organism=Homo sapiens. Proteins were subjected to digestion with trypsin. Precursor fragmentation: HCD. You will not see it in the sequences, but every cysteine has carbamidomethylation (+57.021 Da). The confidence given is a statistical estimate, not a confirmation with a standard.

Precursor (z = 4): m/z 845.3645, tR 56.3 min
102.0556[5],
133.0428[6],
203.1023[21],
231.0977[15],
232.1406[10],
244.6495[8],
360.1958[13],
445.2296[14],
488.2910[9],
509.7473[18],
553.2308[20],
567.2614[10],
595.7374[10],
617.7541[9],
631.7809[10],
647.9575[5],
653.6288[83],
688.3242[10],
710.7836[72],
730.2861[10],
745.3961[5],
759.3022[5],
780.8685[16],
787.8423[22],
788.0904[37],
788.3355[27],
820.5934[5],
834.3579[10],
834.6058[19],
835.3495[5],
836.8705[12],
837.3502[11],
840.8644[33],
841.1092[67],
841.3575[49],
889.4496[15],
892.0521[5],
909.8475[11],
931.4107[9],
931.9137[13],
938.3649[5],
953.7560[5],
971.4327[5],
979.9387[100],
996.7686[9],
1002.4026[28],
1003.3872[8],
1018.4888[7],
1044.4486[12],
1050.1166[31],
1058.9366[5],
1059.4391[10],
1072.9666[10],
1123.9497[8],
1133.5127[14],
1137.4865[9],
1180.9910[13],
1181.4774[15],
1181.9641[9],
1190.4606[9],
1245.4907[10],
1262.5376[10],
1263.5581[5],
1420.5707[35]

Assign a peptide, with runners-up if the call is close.
TECEGKREDEGEPGDEGQLEDEGSQEKQGR
Estimated probability: 0.99

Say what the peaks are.
y2 232.14 | y3 360.20 | y4 488.29 | y4++ 244.65 | y6 745.40 | y8 889.45 | y8++ 445.23 | y9 1018.49 | y9++ 509.75 | y10 1133.51 | y10++ 567.26 | y11 1262.54 | y11++ 631.78 | y12++ 688.32 | y14++ 780.87 | y17++ 931.41 | y18++ 979.94 | y18+++ 653.63 | y19++ 1044.45 | y20++ 1072.97 | y21++ 1137.49 | y24+++ 892.05 | y26+++ 953.76 | y27+++ 996.77 | y28+++ 1050.12 | y28++++ 787.84 | b2 231.10 | b9++ 553.23 | b10++ 617.75 | b12 1420.57 | b12++ 710.78 | b13++ 759.30 | b16++ 909.85 | b17++ 938.36 | b18++ 1002.40 | b19++ 1058.94 | b21++ 1180.99 | b22++ 1245.49 | y15-NH3++ 836.87 | y18-NH3++ 971.43 | a2 203.10 | precursor-H2O++++ 840.86 | precursor-NH3++++ 841.11 | imm(E) 102.06 | imm(C(cam)) 133.04 | y28++++ 13C 788.09 | y28++++ 13C2 788.34 | precursor-NH3++++ 13C 841.36 | y17++ 13C 931.91 | b19++ 13C 1059.44